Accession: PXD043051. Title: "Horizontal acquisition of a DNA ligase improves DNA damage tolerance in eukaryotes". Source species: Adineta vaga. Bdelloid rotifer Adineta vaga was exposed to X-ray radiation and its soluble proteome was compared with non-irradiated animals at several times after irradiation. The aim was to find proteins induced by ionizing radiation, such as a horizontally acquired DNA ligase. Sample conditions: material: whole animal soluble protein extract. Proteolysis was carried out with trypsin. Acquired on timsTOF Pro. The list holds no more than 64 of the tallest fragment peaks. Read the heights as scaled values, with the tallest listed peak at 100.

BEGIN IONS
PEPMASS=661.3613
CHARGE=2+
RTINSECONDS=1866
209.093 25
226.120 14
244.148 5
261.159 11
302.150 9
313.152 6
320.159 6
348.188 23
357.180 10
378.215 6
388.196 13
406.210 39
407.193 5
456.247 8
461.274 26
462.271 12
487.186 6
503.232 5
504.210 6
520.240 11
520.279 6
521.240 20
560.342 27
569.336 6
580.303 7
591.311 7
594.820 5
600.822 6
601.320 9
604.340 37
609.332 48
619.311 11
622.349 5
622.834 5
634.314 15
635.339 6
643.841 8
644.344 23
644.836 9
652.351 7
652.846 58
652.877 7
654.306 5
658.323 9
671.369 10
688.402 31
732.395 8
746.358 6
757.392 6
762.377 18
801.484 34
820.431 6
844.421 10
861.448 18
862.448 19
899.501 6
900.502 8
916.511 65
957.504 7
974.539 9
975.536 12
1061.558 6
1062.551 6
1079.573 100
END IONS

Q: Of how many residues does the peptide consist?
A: Number of residues: 11.

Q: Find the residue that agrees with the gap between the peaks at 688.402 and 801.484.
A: Gap of 113.082 observed, consistent with residue mass 113.084 for leucine or isoleucine (L/I).

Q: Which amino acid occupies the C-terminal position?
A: It is lysine (K).

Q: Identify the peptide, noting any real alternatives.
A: {"NKYDLQVLSNK": "high, 99%"}

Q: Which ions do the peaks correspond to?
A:
1079.57,y9
916.51,y8
652.85,prec-NH3^2
406.21,b3
604.34,y10^2
801.48,y7
688.40,y6
560.34,y5
461.27,y4
348.19,y3
521.24,b4
862.45,b7 iso1
762.38,b6
861.45,b7
634.31,b5
226.12,b2-NH3
388.20,b3-H2O
520.24,int(YDLQ)
261.16,y2
357.18,int(DLQ)
671.37,y6-NH3
844.42,b7-NH3
974.54,b8
456.25,int(DLQV)
957.50,b8-NH3
652.35,prec-H2O^2
378.22,a3
1062.55,y9-NH3
504.21,b4-NH3
520.28,int(KYDL)
1061.56,b9
503.23,b4-H2O
407.19,int(KYD)

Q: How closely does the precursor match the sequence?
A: The calculated m/z comes out at 661.3592, for an error of +3.2 ppm.